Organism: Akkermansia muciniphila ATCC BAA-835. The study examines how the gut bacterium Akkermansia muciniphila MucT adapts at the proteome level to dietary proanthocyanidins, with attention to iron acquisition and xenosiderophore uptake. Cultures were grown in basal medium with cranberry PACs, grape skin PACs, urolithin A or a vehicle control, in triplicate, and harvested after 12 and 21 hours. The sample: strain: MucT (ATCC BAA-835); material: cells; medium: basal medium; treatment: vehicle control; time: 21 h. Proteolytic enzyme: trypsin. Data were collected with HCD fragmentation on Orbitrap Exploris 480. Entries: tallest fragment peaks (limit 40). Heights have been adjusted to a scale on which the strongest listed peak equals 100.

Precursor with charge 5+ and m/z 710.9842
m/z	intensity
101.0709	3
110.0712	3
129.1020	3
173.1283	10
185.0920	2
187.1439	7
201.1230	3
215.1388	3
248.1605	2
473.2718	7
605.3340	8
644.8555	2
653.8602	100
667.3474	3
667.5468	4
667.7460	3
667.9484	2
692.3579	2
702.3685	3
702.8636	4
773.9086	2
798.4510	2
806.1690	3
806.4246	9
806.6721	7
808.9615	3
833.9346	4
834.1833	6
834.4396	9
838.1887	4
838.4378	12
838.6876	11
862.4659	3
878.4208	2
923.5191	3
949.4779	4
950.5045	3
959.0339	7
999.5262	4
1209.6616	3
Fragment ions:
| m/z | ion |
|---|---|
| 101.07 | immonium Q |
| 110.07 | immonium H |
| 605.33 | y5 |
| 692.36 | y6 |
| 838.44 | b15-18^2 |
| 878.42 | y8 |
Likeliest peptide: FNAVVNKIQELHDKGQPILIGTASVDASETLSR
Match probability: 60%
Precursor neutral mass: 3549.885 Da